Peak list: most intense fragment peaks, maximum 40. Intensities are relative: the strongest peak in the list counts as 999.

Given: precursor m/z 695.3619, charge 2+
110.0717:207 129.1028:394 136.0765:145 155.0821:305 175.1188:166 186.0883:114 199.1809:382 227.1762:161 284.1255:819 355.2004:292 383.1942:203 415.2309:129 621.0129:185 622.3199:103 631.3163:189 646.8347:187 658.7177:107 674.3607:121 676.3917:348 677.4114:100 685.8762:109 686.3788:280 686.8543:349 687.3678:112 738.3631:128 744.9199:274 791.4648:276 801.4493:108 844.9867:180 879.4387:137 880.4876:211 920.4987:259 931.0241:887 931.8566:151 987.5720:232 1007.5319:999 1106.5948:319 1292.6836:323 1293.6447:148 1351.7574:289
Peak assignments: 677.4114 y5; 920.4987 y7; 1007.5319 y8; 1106.5948 y9; 646.8347 y11 2+; 155.0821 b2; 284.1255 b3; 383.1942 b4; 129.1028 y1-H2O; 355.2004 a4; 686.8543 p-NH3 2+
Top candidate: PGEVSENFNIRK
Confidence: confident
PTMs: none
Elemental formula: C60H96N18O20
Calculated mass: 1388.7048 Da
Share of listed intensity explained: 41%
Bond coverage: 6 of 11
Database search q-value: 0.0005
Neutral mass: 1388.709 Da
Stretches of unproven order: E6-N7, F8-K12

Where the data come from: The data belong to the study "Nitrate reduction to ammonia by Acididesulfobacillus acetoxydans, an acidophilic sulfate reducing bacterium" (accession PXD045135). This one is from Acididesulfobacillus acetoxydans. Recorded for this sample: strain: DSM 29876; material: cells; medium: anoxic basal medium with glycerol and yeast extract; time: mid-exponential phase; treatment: sulfate as electron acceptor (20 mM sulfate). The digest was prepared with trypsin. Which instrument and fragmentation? Orbitrap Exploris 480 and HCD.